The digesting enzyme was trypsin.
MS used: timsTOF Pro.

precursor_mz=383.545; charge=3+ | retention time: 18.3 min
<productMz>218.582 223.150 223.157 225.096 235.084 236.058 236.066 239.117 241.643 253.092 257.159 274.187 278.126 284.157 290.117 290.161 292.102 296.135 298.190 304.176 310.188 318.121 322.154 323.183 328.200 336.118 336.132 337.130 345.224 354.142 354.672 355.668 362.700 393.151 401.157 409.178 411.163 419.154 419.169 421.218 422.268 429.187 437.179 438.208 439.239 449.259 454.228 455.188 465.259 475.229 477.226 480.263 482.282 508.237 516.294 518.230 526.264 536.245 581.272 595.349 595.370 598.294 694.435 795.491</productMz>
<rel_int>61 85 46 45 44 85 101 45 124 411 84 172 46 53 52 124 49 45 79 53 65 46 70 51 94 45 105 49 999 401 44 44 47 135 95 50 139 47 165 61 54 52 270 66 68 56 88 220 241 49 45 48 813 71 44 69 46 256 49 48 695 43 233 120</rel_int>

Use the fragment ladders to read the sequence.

Taking the precursor at m/z 383.545 with its charge of 3+, we get a neutral mass of 1147.613 Da.

With water plus a proton (19.018) as the starting point, the y ladder from the C-terminus reads:
y2 274.187: +255.169 = a gap (could be R + V, in either order)
y3 345.224: +71.037 = A
y4 482.282: +137.058 = H
y5 595.370: +113.088 = L/I
y6 694.435: +99.065 = V
y7 795.491: +101.056 = T
From the final y ion to the full peptide (MH+): 353.13 = an unread stretch

Here is the b series, read from the N-terminus and starting from a proton (1.007):
b2 253.092: +252.085 = a gap (could be D + H, in either order)
b3 354.142: +101.050 = T
b4 455.188: +101.046 = T

From these steps alone: [252.085]TTVLHA[255.169]. Any L could be I.

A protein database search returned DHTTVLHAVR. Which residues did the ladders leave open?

Gap 252.085 -> DH (252.086)
Gap 255.169 -> VR (255.170)
Whole peptide: calculated 1147.610 Da, measured 1147.613.

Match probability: 0.99
Fragment annotation:
345.224	y3
482.282	y4
595.370	y5
253.092	b2
354.142	b3
437.179	b4-H2O
536.245	b5-H2O
465.259	y4-NH3
694.435	y6
455.188	b4
274.187	y2
241.643	y4²⁺
795.491	y7
336.132	b3-H2O
328.200	y3-NH3
257.159	y2-NH3
298.190	y5²⁺
225.096	a2
235.084	b2-H2O